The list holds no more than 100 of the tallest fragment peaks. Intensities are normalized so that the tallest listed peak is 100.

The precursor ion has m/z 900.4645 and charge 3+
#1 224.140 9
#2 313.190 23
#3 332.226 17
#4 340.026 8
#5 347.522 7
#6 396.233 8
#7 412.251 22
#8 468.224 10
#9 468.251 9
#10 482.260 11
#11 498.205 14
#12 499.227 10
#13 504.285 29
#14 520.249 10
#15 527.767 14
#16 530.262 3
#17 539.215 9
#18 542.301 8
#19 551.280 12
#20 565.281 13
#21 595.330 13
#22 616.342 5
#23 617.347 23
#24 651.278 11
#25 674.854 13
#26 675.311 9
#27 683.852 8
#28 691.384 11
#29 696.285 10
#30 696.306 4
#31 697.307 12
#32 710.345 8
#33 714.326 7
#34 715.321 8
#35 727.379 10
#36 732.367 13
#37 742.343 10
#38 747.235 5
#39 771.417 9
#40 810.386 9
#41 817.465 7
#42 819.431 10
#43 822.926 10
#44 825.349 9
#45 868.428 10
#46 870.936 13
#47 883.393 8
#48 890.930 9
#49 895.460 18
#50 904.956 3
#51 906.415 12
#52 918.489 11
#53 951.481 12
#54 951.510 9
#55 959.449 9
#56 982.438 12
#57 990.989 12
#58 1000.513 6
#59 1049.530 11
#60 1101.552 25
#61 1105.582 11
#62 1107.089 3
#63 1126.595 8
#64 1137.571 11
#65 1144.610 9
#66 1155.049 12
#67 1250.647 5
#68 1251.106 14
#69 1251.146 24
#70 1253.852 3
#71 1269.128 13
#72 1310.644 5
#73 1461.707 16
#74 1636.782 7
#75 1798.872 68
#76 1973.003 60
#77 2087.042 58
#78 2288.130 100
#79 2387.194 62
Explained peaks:
mz,ion
332.226,y3
504.285,y5
819.431,y8
918.489,y9
1461.707,y14
951.481,y19(2+)
1973.003,y20
2087.042,y21
2288.130,y23
2387.194,y24
1250.647,y25(2+)
313.190,b3
412.251,b4
727.379,b7
482.260,b5-NH3
595.330,b6-H2O
710.345,b7-NH3
Peptide candidates:
- AQLVSNNAQGAALGATQWVESVGDKGK (0.90)
Theoretical neutral mass: 2698.3675 Da | Precursor mass error: +1.6 ppm | Explained intensity: 41% | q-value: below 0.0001 | Source protein: RbsB-2, ribose ABC transporter, periplasmic D-ribose-binding protein (rbsB-2, Q578Y0) | Protein positions: 125-151 | Precursor neutral mass: 2698.372 Da | Stretches of unproven order: A1-Q2, S5-N6, Q9-L13, G14-W18, E20-V22, G23-D24, K25-K27

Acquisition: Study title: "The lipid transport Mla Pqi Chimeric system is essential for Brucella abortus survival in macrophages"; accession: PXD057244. The sample was prepared from Brucella abortus. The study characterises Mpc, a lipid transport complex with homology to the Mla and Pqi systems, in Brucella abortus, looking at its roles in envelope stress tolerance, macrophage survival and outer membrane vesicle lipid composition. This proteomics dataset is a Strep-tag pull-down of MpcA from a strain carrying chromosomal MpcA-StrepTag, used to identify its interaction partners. Recorded for this sample: material: cell lysate; extract: Strep-tag affinity pull-down of MpcA (MagStrep XT beads). Proteolytic enzyme: trypsin. Instrument: timsTOF Pro.